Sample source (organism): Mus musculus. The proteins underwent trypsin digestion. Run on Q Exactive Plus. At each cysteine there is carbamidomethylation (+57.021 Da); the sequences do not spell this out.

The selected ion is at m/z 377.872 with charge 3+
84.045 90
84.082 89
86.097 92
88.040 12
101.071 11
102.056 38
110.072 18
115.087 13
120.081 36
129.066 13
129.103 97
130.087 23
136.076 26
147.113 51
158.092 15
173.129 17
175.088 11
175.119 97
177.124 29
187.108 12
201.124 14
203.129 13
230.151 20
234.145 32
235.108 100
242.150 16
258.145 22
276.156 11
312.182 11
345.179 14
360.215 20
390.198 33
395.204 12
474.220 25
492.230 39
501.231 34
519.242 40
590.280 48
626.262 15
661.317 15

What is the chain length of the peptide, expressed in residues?
Residues: 10.

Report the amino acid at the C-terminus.
The residue is lysine (K).

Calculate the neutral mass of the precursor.
1130.594 Da, calculated as (m/z − 1.00728) × 3.

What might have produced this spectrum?
TKLQAAENEK
Estimated probability: 99%

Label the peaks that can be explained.
| m/z | ion |
|---|---|
| 84.045 | imm E-H2O |
| 84.082 | imm K-NH3 |
| 86.097 | imm L/I |
| 101.071 | imm Q |
| 102.056 | imm E |
| 129.103 | y1-H2O |
| 130.087 | y1-NH3 |
| 147.113 | y1 |
| 230.151 | b2 |
| 258.145 | y2-H2O |
| 276.156 | y2 |
| 390.198 | y3 |
| 501.231 | y4-H2O |
| 519.242 | y4 |
| 590.280 | y5 |
| 661.317 | y6 |

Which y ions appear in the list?
y1, y2, y3, y4, y5 and y6.

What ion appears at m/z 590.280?
Peak m/z 590.280 -> y5: the last 5 residues (AENEK), charge 1+.